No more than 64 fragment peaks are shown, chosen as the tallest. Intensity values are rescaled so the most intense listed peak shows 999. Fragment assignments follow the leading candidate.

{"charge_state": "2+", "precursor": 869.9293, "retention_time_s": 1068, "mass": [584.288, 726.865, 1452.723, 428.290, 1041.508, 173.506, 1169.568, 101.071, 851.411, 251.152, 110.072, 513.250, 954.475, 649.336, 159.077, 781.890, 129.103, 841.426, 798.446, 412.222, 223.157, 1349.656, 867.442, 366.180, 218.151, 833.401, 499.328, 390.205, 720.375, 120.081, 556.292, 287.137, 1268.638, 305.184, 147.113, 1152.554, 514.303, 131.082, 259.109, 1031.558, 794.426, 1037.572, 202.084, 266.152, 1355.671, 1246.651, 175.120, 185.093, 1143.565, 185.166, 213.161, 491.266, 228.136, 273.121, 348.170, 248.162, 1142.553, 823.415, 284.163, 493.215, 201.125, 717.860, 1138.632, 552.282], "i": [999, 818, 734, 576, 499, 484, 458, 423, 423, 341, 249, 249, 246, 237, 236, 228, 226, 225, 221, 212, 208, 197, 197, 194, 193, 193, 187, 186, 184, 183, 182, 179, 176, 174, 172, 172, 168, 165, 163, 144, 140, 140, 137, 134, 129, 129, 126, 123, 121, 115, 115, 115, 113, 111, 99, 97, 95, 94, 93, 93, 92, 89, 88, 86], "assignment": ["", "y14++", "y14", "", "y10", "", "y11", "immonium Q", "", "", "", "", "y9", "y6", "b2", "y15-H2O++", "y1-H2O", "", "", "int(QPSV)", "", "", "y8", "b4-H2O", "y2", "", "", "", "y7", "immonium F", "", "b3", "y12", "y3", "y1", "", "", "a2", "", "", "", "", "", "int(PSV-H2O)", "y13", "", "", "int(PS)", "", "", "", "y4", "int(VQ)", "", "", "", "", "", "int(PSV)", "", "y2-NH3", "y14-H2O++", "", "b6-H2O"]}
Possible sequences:
1. SAQPSVQSSFAGTWSAK (confidence 99%)
Mods: none | Monoisotopic mass: 1737.8322 Da | Mass error: +6.8 ppm | Share of listed intensity explained: 49% | From protein: Fatty acid synthase subunit alpha (FAS2, P19097) | Organism: Saccharomyces cerevisiae | Observed mass: 1737.844 Da

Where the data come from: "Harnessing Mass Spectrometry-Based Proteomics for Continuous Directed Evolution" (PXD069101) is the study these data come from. organism=Saccharomyces cerevisiae. Sample details: method: nano C18 LC, Orbitrap Fusion DDA, label-free. The peptides result from digestion with trypsin. Dissociation method: HCD.